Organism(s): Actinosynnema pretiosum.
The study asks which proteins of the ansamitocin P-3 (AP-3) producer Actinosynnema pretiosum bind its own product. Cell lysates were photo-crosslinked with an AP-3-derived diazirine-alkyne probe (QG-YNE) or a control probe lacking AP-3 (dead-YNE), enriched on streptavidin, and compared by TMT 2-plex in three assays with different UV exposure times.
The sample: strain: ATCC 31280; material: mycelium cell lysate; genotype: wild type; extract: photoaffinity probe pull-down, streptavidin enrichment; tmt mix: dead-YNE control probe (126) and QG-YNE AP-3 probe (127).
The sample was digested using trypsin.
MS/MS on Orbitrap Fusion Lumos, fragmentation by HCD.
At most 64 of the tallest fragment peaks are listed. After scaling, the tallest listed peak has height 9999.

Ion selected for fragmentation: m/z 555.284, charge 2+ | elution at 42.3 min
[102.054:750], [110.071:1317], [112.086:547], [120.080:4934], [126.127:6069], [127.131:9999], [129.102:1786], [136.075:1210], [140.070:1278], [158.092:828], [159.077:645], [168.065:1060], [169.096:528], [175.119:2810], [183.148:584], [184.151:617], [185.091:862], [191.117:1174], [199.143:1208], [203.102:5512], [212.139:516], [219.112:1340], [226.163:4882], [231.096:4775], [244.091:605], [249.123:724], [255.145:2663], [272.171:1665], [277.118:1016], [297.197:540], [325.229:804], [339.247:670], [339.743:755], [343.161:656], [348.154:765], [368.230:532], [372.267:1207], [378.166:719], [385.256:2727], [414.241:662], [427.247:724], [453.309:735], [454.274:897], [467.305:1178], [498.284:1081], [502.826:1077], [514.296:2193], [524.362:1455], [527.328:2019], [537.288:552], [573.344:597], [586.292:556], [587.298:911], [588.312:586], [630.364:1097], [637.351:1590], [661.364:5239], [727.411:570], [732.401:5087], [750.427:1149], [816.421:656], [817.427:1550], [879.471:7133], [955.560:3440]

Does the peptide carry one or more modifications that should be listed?
No modifications to list.

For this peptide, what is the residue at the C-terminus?
That is arginine (R).

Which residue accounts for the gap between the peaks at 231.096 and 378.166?
A gap of 147.070 fits phenylalanine (F), residue mass 147.068.

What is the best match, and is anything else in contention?
TEFAFELPR [99%]

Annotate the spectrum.
  102.054 immonium E
  112.086 immonium R-NH3
  120.080 immonium F
  158.092 y1-NH3
  175.119 y1
  191.117 int(FA-CO)
  203.102 a2
  219.112 int(FA)
  231.096 b2
  249.123 int(EF-CO)
  255.145 y2-NH3
  272.171 y2
  277.118 int(EF)
  348.154 int(EFA)
  368.230 y3-NH3
  378.166 b3
  385.256 y3
  514.296 y4
  661.364 y5
  732.401 y6
  879.471 y7

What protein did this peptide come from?
Secreted protein (KCV87_28515, A0AA45R301), residues 18 to 26.

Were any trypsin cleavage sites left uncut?
Missed sites: 0.